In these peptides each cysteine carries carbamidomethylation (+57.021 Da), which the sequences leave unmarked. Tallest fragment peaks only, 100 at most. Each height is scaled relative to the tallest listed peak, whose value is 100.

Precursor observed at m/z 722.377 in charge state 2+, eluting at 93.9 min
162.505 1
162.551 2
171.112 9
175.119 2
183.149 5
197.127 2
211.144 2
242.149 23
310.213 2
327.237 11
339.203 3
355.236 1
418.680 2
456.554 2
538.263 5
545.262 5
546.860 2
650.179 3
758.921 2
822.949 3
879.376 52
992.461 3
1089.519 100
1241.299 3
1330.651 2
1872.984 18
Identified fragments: 175.119 -> y1, 538.263 -> y4, 879.376 -> y7, 992.461 -> y8, 1089.519 -> y9, 545.262 -> y9++, 1330.651 -> y12, 171.112 -> b2, 242.149 -> b3, 355.236 -> b4, 327.237 -> a4, 183.149 -> LP-CO internal, 211.144 -> LP internal, 339.203 -> GALP internal
Top candidate: LGALPLPEDAYER, probability 99%
Mods: none
Cleavages seen: 8 of 12
Protein match: LOW QUALITY PROTEIN: protocadherin-7-like (LOC113106281, A0A6P6PRT7)
Location: 1074-1086
Observed mass: 1442.739 Da

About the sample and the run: Sample: Carassius carassius. Brain tissue lysed, acetone-precipitated, reduced, alkylated and trypsin-digested; phosphopeptides enriched on TiO2; nano-LC C18 50 cm, 180 min gradient; Q Exactive data-dependent top-10 HCD, label-free quantitation. Experimental condition: material: brain; extract: phosphopeptides (TiO2 enrichment). Enzyme: trypsin. For these measurements the instrument was Q Exactive.